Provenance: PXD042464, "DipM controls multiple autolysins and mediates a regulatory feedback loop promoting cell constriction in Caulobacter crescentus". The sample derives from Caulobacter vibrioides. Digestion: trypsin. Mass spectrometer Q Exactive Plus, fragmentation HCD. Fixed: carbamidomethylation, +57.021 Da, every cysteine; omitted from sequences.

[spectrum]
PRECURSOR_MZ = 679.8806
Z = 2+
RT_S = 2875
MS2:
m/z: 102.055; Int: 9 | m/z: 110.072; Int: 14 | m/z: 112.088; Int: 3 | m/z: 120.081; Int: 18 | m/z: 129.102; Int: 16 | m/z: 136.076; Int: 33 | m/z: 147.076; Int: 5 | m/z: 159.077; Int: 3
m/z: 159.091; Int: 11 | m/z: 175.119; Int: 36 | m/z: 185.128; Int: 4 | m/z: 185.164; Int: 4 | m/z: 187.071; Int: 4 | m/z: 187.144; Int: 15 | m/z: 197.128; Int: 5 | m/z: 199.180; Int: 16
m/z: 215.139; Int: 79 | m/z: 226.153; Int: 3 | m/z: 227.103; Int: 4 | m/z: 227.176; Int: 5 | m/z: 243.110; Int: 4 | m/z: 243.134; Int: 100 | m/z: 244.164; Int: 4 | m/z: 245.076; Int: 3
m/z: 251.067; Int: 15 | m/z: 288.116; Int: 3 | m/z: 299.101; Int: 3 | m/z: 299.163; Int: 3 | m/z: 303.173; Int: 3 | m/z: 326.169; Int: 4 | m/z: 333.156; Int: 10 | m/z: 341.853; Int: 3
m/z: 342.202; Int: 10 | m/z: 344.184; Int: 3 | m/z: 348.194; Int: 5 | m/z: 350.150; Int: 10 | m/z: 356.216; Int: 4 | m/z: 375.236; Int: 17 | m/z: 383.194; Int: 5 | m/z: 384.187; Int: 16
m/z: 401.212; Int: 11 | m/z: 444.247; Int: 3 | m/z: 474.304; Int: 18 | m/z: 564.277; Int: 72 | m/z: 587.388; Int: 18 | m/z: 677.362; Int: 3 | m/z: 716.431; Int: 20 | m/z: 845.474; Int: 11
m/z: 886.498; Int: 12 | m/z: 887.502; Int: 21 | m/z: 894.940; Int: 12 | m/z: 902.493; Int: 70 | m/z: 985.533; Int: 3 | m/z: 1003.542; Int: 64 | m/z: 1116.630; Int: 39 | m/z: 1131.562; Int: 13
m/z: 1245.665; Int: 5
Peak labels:
ion	m/z
y1	175.12
y3	375.24
y4	474.30
y5	587.39
y6	716.43
y7	845.47
y8	902.49
y9	1003.54
y10	1116.63
y11	1245.67
b2	243.13
b3	356.22
y9-H2O	985.53
a2	215.14
int. TG	159.08
int. GE	187.07
int. ELT-H2O	326.17
int. EIV	342.20
int. ELT	344.18
E immonium	102.06
R-NH3 immonium	112.09
Interpretation: LELTGEEIVSIR
Assignment confidence: 99%
Other candidates: n/a
Modifications: none
Molecular formula: C59H103N15O21
Precursor error: +1.0 ppm
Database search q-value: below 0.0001
Protein: Aconitate hydratase (acnA, A0A0H3CE29)
Position in protein: 826-837
Stretches of unproven order: S10-I11